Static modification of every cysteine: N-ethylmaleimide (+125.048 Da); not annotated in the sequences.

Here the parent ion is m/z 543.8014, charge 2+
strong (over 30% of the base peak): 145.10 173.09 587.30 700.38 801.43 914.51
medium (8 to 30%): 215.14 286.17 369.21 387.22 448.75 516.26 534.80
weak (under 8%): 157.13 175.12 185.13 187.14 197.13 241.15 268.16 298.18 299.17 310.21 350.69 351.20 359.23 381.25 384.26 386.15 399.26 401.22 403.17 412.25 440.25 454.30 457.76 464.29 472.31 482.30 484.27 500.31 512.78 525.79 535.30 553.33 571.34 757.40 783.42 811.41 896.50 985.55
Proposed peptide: TALTLALCR
Certainty: near certain, 99%
Not ruled out: none close
Modified residues: only the fixed ones | Formula: C47H83N13O14S | Calculated monoisotopic mass: 1085.5903 Da | Explained intensity: 94% | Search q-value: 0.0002 | Observed mass: 1085.588 Da | Residues whose order the peaks leave open: none
Ions assigned:
- 801.43: y6+
- 914.51: y7+
- 700.38: y5+
- 587.30: y4+
- 173.09: b2+
- 145.10: a2+
- 286.17: b3+
- 516.26: y3+
- 534.80: parent-H2O++
- 369.21: b4-H2O+
- 448.75: y7-H2O++
- 215.14: internal LT
- 387.22: b4+
- 187.14: internal LT-CO
- 985.55: y8+
- 403.17: y2+
- 896.50: y7-H2O+
- 457.76: y7++
- 482.30: b5-H2O+
- 484.27: y8-H2O++
- 175.12: y1+
- 268.16: b3-H2O+
- 197.13: internal LT-H2O
- 350.69: y5++
- 553.33: b6-H2O+
- 386.15: y2-NH3+
- 500.31: b5+
- 399.26: internal ALTL
- 157.13: internal AL-CO
- 783.42: y6-H2O+
- 185.13: internal AL
- 401.22: y6++
- 571.34: b6+
- 472.31: a5+
- 359.23: a4+

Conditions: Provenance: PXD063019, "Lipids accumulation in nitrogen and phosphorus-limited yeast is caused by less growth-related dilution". Species in the dataset: Yarrowia lipolytica and Rhodotorula toruloides. Conditions of this sample: strain: IFO0880; material: cells; method: label-free data-dependent acquisition, Orbitrap Fusion Lumos. Digested with trypsin. Fragmentation was done with HCD.